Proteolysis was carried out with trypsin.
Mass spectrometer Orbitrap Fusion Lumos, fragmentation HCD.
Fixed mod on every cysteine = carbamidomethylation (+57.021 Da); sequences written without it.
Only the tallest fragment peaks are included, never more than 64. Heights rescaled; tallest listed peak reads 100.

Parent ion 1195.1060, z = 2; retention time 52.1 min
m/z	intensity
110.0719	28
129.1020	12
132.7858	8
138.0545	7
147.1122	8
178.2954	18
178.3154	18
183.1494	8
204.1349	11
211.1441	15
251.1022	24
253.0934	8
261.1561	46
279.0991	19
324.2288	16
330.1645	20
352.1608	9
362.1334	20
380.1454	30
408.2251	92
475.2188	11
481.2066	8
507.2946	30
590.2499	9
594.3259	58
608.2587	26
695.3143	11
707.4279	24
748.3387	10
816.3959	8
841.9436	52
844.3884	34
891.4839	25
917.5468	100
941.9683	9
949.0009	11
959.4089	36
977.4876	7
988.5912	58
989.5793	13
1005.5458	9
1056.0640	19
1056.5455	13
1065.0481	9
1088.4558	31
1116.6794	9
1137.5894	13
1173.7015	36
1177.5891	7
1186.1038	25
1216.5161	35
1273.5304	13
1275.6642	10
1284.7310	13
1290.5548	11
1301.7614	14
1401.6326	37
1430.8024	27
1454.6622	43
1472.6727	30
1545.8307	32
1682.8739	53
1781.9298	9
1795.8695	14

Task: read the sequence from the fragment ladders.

Precursor record: m/z 1195.1060 | charge 2+ | neutral mass 2388.197 Da.

y ladder, starting at 19.018 for water plus a proton, read from the C-terminus:
y1 147.1122: +128.0944 = K
y2 204.1349: +57.0227 = G
y3 261.1561: +57.0212 = G
y4 408.2251: +147.0690 = F
y5 507.2946: +99.0695 = V
y6 594.3259: +87.0313 = S
y ion 917.5468: +323.2209 = an unassigned stretch
y ion 988.5912: +71.0444 = A
y ion 1116.6794: +128.0882 = K
y ion 1173.7015: +57.0221 = G
y ion 1301.7614: +128.0599 = Q
y ion 1430.8024: +129.0410 = E
y ion 1545.8307: +115.0283 = D
y ion 1682.8739: +137.0432 = H
What is left from the last y ion to MH+: 706.33 = an unassigned stretch

Series: b; read from: N-terminus; start: a proton (1.007):
b2 279.0991: +278.0918 = a gap that could be D + Y, or F + M, or M + M(+15.99)
b3 380.1454: +101.0463 = T
b5 608.2587: +228.1133 = a gap that could be D + L/I, or E + V
b7 844.3884: +236.1297 = a gap that could be H + V
b8 959.4089: +115.0205 = D
b9 1088.4558: +129.0469 = E
b10 1216.5161: +128.0603 = Q
b11 1273.5304: +57.0143 = G
b12 1401.6326: +128.1022 = K
b13 1472.6727: +71.0401 = A

Given the precursor mass, the b ion at 608.2587 and the y ion at 1682.8739 break bonds that are 99.08 apart: V

Partial sequence: <278.0918>T<228.1133>VHDEQGKA<323.2209>SVFGGK.

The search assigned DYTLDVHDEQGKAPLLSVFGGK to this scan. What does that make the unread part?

DY weighs 278.090, for the gap of 278.0918.
LD weighs 228.111, for the gap of 228.1133.
PLL weighs 323.221, for the gap of 323.2209.
Whole peptide: calculated 2388.196 Da, measured 2388.197.

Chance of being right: 0.99
Ions assigned:
| m/z | ion |
|---|---|
| 110.0719 | immonium H |
| 129.1020 | y1-H2O |
| 147.1122 | y1 |
| 183.1494 | internal-PL-CO |
| 204.1349 | y2 |
| 211.1441 | internal-PL |
| 251.1022 | a2 |
| 253.0934 | internal-HD |
| 261.1561 | y3 |
| 279.0991 | b2 |
| 324.2288 | internal-PLL |
| 330.1645 | internal-TLD |
| 352.1608 | internal-DVH |
| 362.1334 | b3-H2O |
| 380.1454 | b3 |
| 408.2251 | y4 |
| 475.2188 | b4-H2O |
| 481.2066 | internal-VHDE |
| 507.2946 | y5 |
| 590.2499 | b5-H2O |
| 594.3259 | y6 |
| 608.2587 | b5 |
| 816.3959 | a7 |
| 841.9436 | y16(2+) |
| 844.3884 | b7 |
| 891.4839 | y17(2+) |
| 917.5468 | y9 |
| 941.9683 | b17(2+) |
| 949.0009 | y18(2+) |
| 959.4089 | b8 |
| 988.5912 | y10 |
| 1005.5458 | y19(2+) |
| 1056.0640 | y20(2+) |
| 1088.4558 | b9 |
| 1116.6794 | y11 |
| 1137.5894 | y21(2+) |
| 1173.7015 | y12 |
| 1186.1038 | precursor-H2O(2+) |
| 1216.5161 | b10 |
| 1273.5304 | b11 |
| 1284.7310 | y13-NH3 |
| 1301.7614 | y13 |
| 1401.6326 | b12 |
| 1430.8024 | y14 |
| 1454.6622 | b13-H2O |
| 1472.6727 | b13 |
| 1545.8307 | y15 |
| 1682.8739 | y16 |
| 1795.8695 | b16 |